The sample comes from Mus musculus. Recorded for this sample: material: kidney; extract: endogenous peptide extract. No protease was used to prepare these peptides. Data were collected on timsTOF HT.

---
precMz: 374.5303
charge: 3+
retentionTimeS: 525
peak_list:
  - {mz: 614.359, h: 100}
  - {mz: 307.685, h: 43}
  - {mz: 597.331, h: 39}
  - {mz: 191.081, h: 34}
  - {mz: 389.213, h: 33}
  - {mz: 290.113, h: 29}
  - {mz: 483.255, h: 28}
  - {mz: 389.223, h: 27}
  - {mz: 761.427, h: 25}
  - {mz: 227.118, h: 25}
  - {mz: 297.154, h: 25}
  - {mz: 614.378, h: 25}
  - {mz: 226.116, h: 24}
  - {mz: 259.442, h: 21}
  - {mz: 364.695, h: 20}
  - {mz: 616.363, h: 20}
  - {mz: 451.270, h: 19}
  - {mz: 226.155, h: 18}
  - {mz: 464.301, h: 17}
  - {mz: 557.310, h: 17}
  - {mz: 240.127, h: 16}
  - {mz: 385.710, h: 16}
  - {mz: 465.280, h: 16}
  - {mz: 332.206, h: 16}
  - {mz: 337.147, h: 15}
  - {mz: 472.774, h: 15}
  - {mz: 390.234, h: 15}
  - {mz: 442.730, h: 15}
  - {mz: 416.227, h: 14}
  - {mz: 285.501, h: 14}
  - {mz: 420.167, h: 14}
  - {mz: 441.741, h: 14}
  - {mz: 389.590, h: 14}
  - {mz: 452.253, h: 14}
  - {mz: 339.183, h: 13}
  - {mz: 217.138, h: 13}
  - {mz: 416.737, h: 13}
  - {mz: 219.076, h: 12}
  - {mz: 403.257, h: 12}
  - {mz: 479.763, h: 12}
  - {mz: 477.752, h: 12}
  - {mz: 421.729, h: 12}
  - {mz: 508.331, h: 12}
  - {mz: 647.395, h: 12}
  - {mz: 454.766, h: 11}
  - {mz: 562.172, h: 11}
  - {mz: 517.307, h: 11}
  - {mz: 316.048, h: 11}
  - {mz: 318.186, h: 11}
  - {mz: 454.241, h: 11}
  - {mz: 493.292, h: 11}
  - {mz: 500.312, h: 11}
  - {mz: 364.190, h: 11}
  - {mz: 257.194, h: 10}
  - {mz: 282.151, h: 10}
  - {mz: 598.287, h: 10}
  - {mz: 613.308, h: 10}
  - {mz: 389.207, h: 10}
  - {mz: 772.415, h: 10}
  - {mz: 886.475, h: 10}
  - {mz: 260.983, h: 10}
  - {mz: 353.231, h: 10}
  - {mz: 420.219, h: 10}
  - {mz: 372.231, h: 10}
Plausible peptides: {"AM[+15.9949]AAFPKKQN": 0.99}
Elemental formula: C49H80N14O14S; Calculated monoisotopic mass: 1120.5699 Da; Error: -0.8 ppm; Bond coverage: 6 of 9; Protein: Cytochrome c oxidase subunit 7A2, mitochondrial (Cox7a2, P48771); Protein positions: 74-83; Taxon: Mus musculus; Observed mass: 1120.569 Da
Fragment annotation: 389.213 is y3, 517.307 is y4, 614.359 is y5, 307.685 is y5^2+, 761.427 is y6, 416.737 is y7^2+, 452.253 is y8^2+, 219.076 is b2, 290.113 is b3, 597.331 is y5-NH3, 886.475 is y8-NH3, 226.116 is b3-CH4SO, 297.154 is b4-CH4SO